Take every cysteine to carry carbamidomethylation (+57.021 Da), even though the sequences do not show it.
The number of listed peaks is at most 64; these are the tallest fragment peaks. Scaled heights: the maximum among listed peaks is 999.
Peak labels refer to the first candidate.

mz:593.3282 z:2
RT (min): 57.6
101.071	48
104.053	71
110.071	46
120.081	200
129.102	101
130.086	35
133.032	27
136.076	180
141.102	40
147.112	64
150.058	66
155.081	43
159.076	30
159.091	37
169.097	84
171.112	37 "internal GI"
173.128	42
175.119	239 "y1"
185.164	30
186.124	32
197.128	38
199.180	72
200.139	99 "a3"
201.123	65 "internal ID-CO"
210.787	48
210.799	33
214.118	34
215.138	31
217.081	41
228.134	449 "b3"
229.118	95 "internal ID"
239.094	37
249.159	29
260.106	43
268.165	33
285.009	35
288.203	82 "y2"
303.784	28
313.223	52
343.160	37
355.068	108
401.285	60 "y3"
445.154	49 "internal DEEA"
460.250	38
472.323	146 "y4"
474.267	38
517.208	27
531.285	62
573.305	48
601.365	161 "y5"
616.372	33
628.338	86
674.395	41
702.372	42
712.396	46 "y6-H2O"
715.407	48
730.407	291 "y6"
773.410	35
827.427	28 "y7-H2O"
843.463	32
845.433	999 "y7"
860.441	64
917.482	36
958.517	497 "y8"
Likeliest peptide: GGIIDEEALLR
ID confidence: 99%
PTMs: none
Explained intensity: 57%
Bonds covered: 8 of 10
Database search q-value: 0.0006
Neutral mass: 1184.642 Da

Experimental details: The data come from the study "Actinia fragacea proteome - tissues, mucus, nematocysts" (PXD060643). Taxonomy: Actinia fragacea. Conditions of this sample: material: nematocysts; extract: SDT buffer protein extract, trypsin digest. The sample was digested using trypsin. The instrument used was Q Exactive HF.